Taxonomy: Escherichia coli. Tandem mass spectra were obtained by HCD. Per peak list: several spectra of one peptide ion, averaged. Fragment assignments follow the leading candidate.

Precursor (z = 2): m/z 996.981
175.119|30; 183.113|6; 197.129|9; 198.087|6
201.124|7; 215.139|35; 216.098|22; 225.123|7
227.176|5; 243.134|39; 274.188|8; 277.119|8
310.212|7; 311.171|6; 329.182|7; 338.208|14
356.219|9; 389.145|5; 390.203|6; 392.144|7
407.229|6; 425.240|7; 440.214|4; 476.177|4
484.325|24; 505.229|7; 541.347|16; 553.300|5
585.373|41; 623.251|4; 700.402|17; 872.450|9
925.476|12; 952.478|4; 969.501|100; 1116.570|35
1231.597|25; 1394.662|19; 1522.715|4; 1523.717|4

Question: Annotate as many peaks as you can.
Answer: y9 at 969.50, y5 at 585.37, b2 at 243.13, a2 at 215.14, y10 at 1116.57, y1 at 175.12, y11 at 1231.60, y4 at 484.33, y12 at 1394.66, y6 at 700.40, b3-H2O at 338.21, b3 at 356.22, y8 at 872.45, y2 at 274.19, b2-H2O at 225.12, internal-PIV at 310.21, internal-LL at 227.18, y9-NH3 at 952.48, y13 13C at 1523.72, y13 at 1522.72

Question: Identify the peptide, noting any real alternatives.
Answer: ELLS[Formyl]QYDFPGDDTPIVR
How sure: 99%
Other possibilities: none

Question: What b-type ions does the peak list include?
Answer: b2 and b3.